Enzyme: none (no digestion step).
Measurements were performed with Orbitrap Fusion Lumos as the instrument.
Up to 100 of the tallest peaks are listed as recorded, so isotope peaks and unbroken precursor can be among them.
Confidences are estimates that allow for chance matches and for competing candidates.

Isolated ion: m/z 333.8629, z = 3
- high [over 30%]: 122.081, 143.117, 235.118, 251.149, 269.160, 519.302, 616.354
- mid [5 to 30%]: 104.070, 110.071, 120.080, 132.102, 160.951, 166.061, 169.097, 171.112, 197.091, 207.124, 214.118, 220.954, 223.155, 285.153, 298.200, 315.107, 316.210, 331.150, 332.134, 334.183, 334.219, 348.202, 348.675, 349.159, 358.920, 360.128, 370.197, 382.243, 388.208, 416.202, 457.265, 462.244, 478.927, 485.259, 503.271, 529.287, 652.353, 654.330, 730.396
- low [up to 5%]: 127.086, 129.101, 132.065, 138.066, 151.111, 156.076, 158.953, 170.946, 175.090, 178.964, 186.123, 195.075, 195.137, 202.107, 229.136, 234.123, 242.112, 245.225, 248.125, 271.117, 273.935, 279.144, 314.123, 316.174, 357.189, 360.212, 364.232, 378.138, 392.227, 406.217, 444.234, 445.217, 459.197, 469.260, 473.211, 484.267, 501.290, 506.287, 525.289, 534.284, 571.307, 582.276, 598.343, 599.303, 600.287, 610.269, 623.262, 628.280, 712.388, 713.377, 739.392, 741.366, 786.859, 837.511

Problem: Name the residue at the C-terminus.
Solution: Residue: leucine or isoleucine (L/I).

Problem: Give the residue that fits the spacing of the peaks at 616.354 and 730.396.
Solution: Subtraction gives 114.042, which matches the residue mass of asparagine (N) (114.043).

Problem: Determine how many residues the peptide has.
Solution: It contains 9 residues.

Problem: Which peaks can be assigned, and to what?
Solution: 132.102 is y1+ +L; 269.160 is y2+ +H; 382.243 is y3+ +L; 519.302 is y4+ +H; 616.354 is y5+ +P; 730.396 is y6+ +N; 171.112 is b2+ +VA; 251.149 is y2-H2O+; 364.232 is y3-H2O+; 501.290 is y4-H2O+; 713.377 is y6-NH3+; 357.189 is y6-NH3++; 143.117 is a2+; 285.153 is int AVN; 348.202 is int PHL; 349.159 is int NPH; 388.208 is int HLH; 462.244 is int NPHL; 485.259 is int PHLH; 110.071 is imm H

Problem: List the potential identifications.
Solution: {"VAVNPHLHL": "99%"}

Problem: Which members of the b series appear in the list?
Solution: b2.

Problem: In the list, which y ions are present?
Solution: y1, y2, y3, y4, y5 and y6.

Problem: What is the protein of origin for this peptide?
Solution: G-protein coupled receptor-associated protein LMBRD2 (LMBRD2, Q68DH5, Homo sapiens), residues 169 to 177.

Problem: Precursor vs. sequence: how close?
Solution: The deviation from the calculated m/z of 333.8627 is +0.7 ppm.